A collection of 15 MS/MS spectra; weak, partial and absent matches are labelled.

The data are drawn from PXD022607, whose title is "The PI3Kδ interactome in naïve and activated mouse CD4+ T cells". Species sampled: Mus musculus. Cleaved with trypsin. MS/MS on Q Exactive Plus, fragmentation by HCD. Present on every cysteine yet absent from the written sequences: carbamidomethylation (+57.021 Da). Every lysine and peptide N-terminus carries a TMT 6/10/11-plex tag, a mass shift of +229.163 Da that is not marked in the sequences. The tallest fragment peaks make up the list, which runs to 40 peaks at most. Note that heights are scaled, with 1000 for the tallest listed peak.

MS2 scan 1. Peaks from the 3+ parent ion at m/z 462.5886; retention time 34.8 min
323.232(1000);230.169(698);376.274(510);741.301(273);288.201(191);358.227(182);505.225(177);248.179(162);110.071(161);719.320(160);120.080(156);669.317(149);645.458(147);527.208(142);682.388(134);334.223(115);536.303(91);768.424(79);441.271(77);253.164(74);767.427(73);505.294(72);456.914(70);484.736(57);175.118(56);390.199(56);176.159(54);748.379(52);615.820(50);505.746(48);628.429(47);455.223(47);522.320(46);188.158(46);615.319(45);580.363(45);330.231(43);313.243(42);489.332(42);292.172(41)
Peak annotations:
y1	376.274
y3	645.458
y3^2+	323.232
y5^2+	441.271
b1	390.199
b2	505.225
b4	741.301
b6^2+	505.746
y3-17	628.429
p-17^3+	456.914
whole tag	230.169
Match: CDVDIRK, carrying a sodium ion in place of a proton (+21.982 Da) at an undetermined site - high, 90%

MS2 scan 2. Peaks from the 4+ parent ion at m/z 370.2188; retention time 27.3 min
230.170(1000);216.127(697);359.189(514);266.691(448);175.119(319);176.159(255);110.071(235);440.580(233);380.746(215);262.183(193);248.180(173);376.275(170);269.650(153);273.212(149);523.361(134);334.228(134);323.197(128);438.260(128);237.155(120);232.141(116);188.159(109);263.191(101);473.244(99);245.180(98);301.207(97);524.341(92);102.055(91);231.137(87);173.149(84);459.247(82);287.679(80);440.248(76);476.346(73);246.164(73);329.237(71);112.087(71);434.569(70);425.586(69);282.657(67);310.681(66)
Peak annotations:
y1	175.119
y2^2+	266.691
y4^2+	380.746
y5^2+	438.260
b2^2+	237.155
b4^2+	359.189
b6^2+	473.244
immonium E	102.055
immonium R-17	112.087
whole tag	230.170
Match: SREDVEKR as its M+1 isotope - very high, 98%

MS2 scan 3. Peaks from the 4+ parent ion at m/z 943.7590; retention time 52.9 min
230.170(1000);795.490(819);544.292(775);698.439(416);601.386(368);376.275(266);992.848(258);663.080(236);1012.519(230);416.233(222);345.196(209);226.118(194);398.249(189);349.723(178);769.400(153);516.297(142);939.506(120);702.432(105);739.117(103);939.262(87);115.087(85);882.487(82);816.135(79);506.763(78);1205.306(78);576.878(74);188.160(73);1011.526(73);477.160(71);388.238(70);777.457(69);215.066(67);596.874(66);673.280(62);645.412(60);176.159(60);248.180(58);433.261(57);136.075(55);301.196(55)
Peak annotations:
y1	376.275
y3	601.386
y3^2+	301.196
y4	698.439
y4^2+	349.723
y5	795.490
y5^2+	398.249
y6^2+	576.878
y11^3+	663.080
y13^3+	739.117
y14^3+	777.457
b1	345.196
b2	416.233
b3	544.292
b5	769.400
b6	882.487
b7	1011.526
b20^3+	992.848
a2	388.238
a3	516.297
p-17^4+	939.262
internal QP	226.118
immonium Y	136.075
whole tag	230.170
p-17^4+ iso1	939.506
Match: DAQPQLEEADDDLDSKLNYKPPPQK as its M+1 isotope - high, 95%

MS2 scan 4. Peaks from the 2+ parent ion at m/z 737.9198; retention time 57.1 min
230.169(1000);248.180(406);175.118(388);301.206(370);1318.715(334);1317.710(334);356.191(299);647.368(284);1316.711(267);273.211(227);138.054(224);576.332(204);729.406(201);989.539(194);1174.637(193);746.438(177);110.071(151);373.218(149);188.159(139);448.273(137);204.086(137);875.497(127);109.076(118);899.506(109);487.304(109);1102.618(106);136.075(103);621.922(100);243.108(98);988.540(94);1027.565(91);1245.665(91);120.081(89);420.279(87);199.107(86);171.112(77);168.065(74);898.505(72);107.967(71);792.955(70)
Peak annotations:
y1	175.118
y3	373.218
y8	898.505
b1	301.206
b2	448.273
b3	576.332
b4	647.368
b5	746.438
b7	988.540
y3-17	356.191
b5-17	729.406
a1	273.211
a2	420.279
immonium F	120.081
whole tag	230.169
y8 iso1	899.506
b7 iso1	989.539
Match: AFQAVQNLPTR as its M+1 isotope - very high, 99%

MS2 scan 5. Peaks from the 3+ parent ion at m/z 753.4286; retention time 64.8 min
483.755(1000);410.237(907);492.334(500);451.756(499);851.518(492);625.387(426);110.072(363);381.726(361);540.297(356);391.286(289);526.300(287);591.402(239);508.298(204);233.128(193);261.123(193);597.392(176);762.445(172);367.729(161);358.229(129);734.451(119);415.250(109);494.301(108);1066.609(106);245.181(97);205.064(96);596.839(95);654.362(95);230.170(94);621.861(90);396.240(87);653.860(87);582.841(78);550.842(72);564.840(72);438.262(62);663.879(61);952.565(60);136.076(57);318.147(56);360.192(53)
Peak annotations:
y5	851.518
y7	1066.609
whole tag	230.170
Match: TAVDSGIALLTNFQVTK, carrying a sodium ion in place of a proton (+21.982 Da) at an undetermined site - low, 40% or RSPRPDAPAVASARAPRPR as its M+1 isotope - very low, 10%

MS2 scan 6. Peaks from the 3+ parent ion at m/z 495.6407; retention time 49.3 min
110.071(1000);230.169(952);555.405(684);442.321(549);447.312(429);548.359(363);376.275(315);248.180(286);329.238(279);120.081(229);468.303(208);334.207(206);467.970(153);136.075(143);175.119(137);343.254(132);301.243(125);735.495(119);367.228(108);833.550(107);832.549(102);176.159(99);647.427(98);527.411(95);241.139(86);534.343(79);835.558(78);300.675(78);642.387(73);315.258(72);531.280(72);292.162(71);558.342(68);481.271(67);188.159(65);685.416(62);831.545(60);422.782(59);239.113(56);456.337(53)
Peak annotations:
y1	376.275
y2	447.312
y3	548.359
y4	685.416
b1	329.238
b2	442.321
b3	555.405
y4-18^2+	334.207
b5-64	735.495
a1	301.243
a3	527.411
internal HT	239.113
immonium H	110.071
whole tag	230.169
Match: VLIPM(ox)HTAK as its M+1 isotope - high, 95%

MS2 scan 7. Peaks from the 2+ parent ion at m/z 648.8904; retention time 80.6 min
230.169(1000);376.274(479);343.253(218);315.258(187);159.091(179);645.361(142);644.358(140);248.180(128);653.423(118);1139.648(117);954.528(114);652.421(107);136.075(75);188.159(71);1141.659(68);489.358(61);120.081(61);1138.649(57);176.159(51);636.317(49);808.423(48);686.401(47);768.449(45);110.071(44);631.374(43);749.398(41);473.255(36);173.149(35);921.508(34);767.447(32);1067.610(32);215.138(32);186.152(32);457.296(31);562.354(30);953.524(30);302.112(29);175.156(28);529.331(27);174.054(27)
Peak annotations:
y1	376.274
y2	489.358
y3	652.421
y4	767.447
b1	343.253
a1	315.258
immonium Y	136.075
whole tag	230.169
y3 iso1	653.423
y4 iso1	768.449
Match: LDADYIK as its M+1 isotope - high, 90%

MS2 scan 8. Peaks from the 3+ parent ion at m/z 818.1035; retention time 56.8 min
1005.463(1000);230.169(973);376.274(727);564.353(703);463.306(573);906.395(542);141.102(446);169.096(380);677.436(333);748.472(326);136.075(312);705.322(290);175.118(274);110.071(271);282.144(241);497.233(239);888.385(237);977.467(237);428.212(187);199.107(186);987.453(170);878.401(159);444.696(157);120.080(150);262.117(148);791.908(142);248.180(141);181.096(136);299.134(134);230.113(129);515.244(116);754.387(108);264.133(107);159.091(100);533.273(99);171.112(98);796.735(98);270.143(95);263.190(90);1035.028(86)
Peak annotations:
y1	376.274
y2	463.306
y3	564.353
y4	677.436
y5	748.472
b3	533.273
b5	705.322
b7	906.395
b8	1005.463
b7-18	888.385
b8-18	987.453
a7	878.401
a8	977.467
internal PT-28	171.112
internal PT-18	181.096
internal PT	199.107
internal TQ	230.113
internal PTTQ	428.212
internal PTTQS	515.244
whole tag	230.169
Match: SSEGDNSVPTTQSIAALTSK as its M+1 isotope - high, 90%

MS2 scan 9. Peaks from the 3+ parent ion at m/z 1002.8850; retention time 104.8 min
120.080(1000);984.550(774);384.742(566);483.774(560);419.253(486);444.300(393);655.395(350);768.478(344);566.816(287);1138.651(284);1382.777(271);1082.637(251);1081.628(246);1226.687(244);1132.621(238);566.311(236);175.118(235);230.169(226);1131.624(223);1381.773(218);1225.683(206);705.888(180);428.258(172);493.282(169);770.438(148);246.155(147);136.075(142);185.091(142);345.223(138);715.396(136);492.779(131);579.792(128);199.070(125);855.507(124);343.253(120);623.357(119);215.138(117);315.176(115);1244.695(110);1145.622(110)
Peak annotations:
y1	175.118
y2	246.155
y3	345.223
y11	1145.622
b1	343.253
b2	444.300
b4	655.395
b5	768.478
b6	855.507
b7	984.550
b8	1131.624
b9	1244.695
y11-64	1081.628
y12-64	1138.651
y13-64	1225.683
y15-64	1381.773
b9-18	1226.687
internal LT	215.138
immonium F	120.080
whole tag	230.169
y11-64 iso1	1082.637
b8 iso1	1132.621
y15-64 iso1	1382.777
Match: LTPNISEFLTTIGVSGPLTASM(ox)IAVAR as its M+2 isotope - high, 90%

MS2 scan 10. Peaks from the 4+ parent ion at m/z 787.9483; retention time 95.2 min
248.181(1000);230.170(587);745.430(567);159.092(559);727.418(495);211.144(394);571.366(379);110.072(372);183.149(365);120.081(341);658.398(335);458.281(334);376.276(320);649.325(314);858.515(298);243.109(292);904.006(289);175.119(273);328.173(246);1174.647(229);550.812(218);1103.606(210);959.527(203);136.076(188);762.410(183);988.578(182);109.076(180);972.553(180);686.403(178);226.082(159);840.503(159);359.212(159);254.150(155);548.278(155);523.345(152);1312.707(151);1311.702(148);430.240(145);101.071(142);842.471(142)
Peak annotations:
y1	175.119
y5	548.278
y6	649.325
y7	762.410
y9	988.578
y10	1103.606
y11	1174.647
y12	1311.702
y17^2+	904.006
b1	359.212
b2	458.281
b3	571.366
b4	658.398
b5	745.430
b6	858.515
b7	972.553
y18-17^2+	959.527
b5-18	727.418
b6-18	840.503
internal PL-28	183.149
internal PL	211.144
internal NQ	243.109
immonium Q	101.071
immonium H	110.072
whole tag	230.170
y12 iso1	1312.707
Match: EVLSSINQLQPLIATHADLLLTSASQR as its M+1 isotope - high, 90%

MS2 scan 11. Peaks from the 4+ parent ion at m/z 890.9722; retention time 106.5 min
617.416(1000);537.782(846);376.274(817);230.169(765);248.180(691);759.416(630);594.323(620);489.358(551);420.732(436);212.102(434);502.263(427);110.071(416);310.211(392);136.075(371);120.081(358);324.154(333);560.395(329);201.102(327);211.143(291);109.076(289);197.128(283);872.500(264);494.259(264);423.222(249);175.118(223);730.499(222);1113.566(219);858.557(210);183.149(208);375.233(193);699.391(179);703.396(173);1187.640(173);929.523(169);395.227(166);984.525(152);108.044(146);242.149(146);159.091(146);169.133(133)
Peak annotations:
y1	175.118
y3	375.233
y7	984.525
y8	1113.566
b4	703.396
b5^2+	420.732
b6^2+	502.263
b7^2+	537.782
b8	1187.640
b8^2+	594.323
b10^2+	699.391
internal PLV	310.211
immonium H	110.071
immonium F	120.081
immonium Y	136.075
immonium W	159.091
whole tag	230.169
Match: LSICHYALPLVVPNPN(deam)TSQIEFYLWSLR - very low, 35% or LSICHYALPLVVPN(deam)PNTSQIEFYLWSLR - very low, 30% or LSICHYALPLVVPNPNTSQIEFYLWSLR as its M+1 isotope - very low, 10% or LSICHYALPLVVPNPNTSQ(deam)IEFYLWSLR - very low, 10%

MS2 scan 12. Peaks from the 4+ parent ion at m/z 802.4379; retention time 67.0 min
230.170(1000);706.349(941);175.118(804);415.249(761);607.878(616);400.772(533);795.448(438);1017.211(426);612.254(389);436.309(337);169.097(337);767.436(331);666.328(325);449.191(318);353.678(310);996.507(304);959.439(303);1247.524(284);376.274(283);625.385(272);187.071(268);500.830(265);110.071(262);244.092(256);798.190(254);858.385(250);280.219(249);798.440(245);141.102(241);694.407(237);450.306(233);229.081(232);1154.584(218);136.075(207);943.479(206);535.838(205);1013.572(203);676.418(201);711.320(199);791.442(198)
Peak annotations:
y1	175.118
y6	706.349
y6^2+	353.678
y18^2+	996.507
b3^2+	400.772
b4^2+	450.306
b5^2+	500.830
b7^2+	607.878
b17^3+	767.436
immonium Y	136.075
whole tag	230.170
Match: KVNVTVDYIRPASPATETVPAFSER as its M+1 isotope - very low, 20% or KVNVTVDYIR(cit)PASPATETVPAFSER - very low, 15%

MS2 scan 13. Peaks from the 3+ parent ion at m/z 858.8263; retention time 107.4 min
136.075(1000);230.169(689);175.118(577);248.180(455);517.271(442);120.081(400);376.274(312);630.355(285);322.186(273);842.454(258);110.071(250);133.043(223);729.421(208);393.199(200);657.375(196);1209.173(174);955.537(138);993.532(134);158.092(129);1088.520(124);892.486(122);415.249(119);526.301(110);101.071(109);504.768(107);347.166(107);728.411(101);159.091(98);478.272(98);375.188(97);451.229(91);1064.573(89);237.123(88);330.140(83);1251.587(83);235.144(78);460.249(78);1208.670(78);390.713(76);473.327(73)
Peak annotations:
y1	175.118
y2	322.186
y3	451.229
b2	415.249
b4	657.375
b5	728.411
b6	842.454
b7	955.537
y1-17	158.092
immonium Q	101.071
immonium F	120.081
whole tag	230.169
b5 iso1	729.421
Match: GQLEANLLQVLEKVEEFR as its M+1 isotope - high, 90%

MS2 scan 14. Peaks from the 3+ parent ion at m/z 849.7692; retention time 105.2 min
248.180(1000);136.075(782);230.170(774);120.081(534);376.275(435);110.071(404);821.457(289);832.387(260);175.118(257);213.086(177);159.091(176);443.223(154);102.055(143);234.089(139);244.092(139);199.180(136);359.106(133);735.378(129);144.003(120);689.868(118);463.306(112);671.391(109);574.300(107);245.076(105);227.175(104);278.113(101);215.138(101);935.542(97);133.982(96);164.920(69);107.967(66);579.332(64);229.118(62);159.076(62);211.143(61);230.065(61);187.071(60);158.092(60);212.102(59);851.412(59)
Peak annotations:
y1	175.118
y6	735.378
b3	579.332
b5	821.457
y1-17	158.092
y7-18	832.387
immonium E	102.055
immonium Y	136.075
whole tag	230.170
Match: VSYLEIYNEEILDLLCSSR as its M+2 isotope - very low, 30% or VSYLEIYN(deam)EEILDLLCSSR as its M+1 isotope - very low, 15%

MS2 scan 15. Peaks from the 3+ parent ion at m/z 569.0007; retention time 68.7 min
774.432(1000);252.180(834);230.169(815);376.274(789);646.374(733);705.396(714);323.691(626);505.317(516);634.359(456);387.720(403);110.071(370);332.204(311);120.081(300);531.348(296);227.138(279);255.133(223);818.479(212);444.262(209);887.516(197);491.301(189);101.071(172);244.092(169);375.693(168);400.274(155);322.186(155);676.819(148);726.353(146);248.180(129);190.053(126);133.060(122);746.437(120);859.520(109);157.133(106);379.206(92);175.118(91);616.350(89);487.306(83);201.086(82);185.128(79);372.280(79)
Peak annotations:
y1	376.274
y2	505.317
y5	818.479
b3	646.374
b4	774.432
b5	887.516
y2-18	487.306
a4	746.437
a5	859.520
immonium Q	101.071
whole tag	230.169
Match: W(ox)LTQIAELEK - low, 60% or W(ox)LTQIALEEK - very low, 10%